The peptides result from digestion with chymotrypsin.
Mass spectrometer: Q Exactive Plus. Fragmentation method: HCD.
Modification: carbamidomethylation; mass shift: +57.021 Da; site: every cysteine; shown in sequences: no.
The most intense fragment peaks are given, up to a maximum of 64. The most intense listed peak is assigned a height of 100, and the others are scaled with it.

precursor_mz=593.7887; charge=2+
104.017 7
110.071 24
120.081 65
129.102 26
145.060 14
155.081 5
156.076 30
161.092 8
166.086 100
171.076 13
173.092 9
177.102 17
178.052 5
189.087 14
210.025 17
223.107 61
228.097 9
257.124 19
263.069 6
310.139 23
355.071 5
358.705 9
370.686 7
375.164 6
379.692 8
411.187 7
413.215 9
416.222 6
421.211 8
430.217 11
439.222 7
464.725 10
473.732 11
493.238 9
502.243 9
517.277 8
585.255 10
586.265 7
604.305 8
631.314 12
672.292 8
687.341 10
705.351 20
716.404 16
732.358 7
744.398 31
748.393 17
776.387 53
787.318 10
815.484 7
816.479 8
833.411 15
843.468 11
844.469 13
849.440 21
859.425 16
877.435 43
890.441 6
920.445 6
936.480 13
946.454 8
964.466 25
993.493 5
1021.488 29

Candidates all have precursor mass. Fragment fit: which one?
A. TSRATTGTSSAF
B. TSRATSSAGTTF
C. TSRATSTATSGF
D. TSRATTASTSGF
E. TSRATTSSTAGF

Answer: C
In terms of matched b and y ions, the counts are 7 for A, 7 for B, 14 for C, 12 for D and 8 for E.

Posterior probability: 99%
Fragment ions: 166.086 = y1+, 223.107 = y2+, 310.139 = y3+, 411.187 = y4+, 189.087 = b2+, 416.222 = b4+, 517.277 = b5+, 604.305 = b6+, 705.351 = b7+, 776.387 = b8+, 877.435 = b9+, 439.222 = b9++, 964.466 = b10+, 1021.488 = b11+, 171.076 = b2-H2O+, 687.341 = b7-H2O+, 379.692 = b8-H2O++, 859.425 = b9-H2O+, 430.217 = b9-H2O++, 946.454 = b10-H2O+, 473.732 = b10-H2O++, 502.243 = b11-H2O++, 161.092 = a2+, 748.393 = a8+, 849.440 = a9+, 993.493 = a11+, 145.060 = int SG, 155.081 = int AT-H2O, 173.092 = int AT, 120.081 = immonium F